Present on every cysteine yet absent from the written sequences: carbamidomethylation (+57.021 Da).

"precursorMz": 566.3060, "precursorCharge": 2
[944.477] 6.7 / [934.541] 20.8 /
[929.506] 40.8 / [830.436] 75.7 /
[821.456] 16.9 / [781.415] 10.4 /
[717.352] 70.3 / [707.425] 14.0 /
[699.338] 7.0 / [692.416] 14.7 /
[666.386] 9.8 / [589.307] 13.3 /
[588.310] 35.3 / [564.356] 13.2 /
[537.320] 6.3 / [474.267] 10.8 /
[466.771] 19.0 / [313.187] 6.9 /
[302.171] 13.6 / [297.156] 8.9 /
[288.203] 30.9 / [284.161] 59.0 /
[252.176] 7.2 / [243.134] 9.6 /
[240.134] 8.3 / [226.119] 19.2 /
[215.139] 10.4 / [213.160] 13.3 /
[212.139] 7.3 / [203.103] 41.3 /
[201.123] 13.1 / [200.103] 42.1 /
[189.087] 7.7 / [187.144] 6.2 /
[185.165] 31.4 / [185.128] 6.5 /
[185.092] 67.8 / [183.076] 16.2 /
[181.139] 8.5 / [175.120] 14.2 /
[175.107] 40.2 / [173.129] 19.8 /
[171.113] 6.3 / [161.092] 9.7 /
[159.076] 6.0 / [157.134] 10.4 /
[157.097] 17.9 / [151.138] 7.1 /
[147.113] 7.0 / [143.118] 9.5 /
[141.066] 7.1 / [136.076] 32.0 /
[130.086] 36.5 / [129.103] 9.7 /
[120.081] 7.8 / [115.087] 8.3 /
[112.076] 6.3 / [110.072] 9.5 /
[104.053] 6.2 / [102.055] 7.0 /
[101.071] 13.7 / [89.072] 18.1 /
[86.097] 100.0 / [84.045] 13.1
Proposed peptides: {"TTVIENGEIR": 0.99}
Molecular formula: C47H82N14O18
Error: +3.8 ppm
Intensity explained: 58%
Taxon: Homo sapiens
Measured neutral mass: 1130.597 Da
Residues whose order the peaks leave open: G7-E8
Matched peaks: y1 at 175.120 | y2 at 288.203 | y4 at 474.267 | y5 at 588.310 | y6 at 717.352 | y7 at 830.436 | y8 at 929.506 | b2 at 203.103 | b3 at 302.171 | y6-H2O at 699.338 | b2-H2O at 185.092 | b3-H2O at 284.161 | a2 at 175.107 | int TV-CO at 173.129 | int VI-CO at 185.165 | int TV at 201.123 | int VI at 213.160 | int IE-CO at 215.139 | int IE at 243.134 | E-H2O immonium at 84.045 | L/I immonium at 86.097 | E immonium at 102.055

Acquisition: The sample under study is from Homo sapiens. Experimental condition: material: cultured cells; fraction: HILIC fraction 9. Cleavage enzyme: trypsin. Precursor fragmentation: HCD.